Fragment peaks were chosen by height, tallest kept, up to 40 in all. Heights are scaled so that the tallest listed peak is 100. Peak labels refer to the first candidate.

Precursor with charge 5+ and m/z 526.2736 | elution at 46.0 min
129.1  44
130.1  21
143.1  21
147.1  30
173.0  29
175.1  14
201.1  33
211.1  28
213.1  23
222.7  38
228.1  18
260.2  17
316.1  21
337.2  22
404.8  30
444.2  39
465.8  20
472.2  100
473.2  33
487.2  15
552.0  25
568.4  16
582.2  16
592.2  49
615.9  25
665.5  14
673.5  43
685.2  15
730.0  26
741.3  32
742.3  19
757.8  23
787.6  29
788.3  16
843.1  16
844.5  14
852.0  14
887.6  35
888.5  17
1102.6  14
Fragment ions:
ion	m/z
y1-H2O	129.1
y1	147.1
b2-NH3	211.1
b2	228.1
y2	260.2
y5^2+	337.2
y8^2+	465.8
b4	472.2
b4 13C	473.2
y13^3+	487.2
y10^2+	552.0
y15^3+	568.4
y16^3+	592.2
y11^2+	615.9
y12^2+ or y5	673.5
y13^2+	730.0
b7	741.3
b7 13C	742.3
y14^2+	787.6
y15-H2O^2+	843.1
y15^2+	852.0
y16^2+	887.6
y10	1102.6
Sequence: ARPFPDGLAEDIDKGDVSARQELK
Chance of being right: 99%
Theoretical neutral mass: 2626.3351 Da | Share of listed intensity explained: 64% | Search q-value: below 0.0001 | Precursor neutral mass: 2626.332 Da

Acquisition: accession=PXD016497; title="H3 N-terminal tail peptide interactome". Organism(s): Xenopus laevis. Experimental condition: material: egg extract; extract: biotinylated H3.3 N-terminal tail peptide pull-down, streptavidin beads. Proteins were cut into peptides with trypsin. Acquisition: HCD on Orbitrap Fusion. The fragment scans are low resolution (about ±0.5 m/z).